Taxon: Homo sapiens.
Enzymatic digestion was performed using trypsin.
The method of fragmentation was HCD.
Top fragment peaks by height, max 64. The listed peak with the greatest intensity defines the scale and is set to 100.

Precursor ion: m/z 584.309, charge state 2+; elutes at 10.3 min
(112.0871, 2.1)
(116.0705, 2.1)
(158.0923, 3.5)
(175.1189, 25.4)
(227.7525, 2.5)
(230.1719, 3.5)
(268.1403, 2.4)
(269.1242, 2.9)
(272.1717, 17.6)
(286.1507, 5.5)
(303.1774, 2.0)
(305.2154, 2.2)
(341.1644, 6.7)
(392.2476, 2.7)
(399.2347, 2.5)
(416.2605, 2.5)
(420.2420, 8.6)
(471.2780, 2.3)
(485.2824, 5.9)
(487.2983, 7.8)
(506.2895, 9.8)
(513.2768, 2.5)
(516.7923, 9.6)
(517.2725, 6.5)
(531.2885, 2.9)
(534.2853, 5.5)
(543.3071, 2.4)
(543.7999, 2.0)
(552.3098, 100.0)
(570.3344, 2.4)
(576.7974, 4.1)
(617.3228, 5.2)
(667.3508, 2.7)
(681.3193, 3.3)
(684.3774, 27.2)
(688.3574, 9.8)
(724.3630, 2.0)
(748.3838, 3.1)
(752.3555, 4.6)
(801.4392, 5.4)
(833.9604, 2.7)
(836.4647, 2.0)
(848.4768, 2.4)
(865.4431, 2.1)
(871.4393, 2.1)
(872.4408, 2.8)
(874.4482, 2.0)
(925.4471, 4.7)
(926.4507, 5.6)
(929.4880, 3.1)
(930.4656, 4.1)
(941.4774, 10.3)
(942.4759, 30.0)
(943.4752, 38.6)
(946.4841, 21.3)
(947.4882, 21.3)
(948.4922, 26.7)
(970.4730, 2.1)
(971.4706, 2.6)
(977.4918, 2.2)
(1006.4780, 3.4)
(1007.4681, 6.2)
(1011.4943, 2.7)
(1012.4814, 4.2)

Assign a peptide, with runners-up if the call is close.
[+304.2071]-DNM[+15.9949]ALQR (prob. 99%)

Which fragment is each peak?
- 112.0871: immonium R-NH3
- 158.0923: y1-NH3
- 175.1189: y1
- 286.1507: y2-NH3
- 303.1774: y2
- 305.2154: tag ion
- 392.2476: a1
- 399.2347: y3-NH3
- 416.2605: y3
- 420.2420: b1
- 487.2983: y4
- 506.2895: a2
- 534.2853: b2
- 552.3098: p-CH4SO²⁺
- 570.3344: y5-CH4SO
- 617.3228: b3-CH4SO
- 681.3193: b3
- 684.3774: y6-CH4SO
- 688.3574: b4-CH4SO
- 724.3630: a4
- 748.3838: y6
- 752.3555: b4
- 801.4392: b5-CH4SO
- 865.4431: b5

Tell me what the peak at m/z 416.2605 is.
The ion y3 gives the peak at m/z 416.2605; it corresponds to the last 3 residues (LQR), charge 1+.

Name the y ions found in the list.
y1, y2, y3, y4 and y6.

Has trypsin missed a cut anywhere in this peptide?
Zero missed sites.

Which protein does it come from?
Stress-70 protein, mitochondrial (HSPA9, P38646), residues 301 to 307.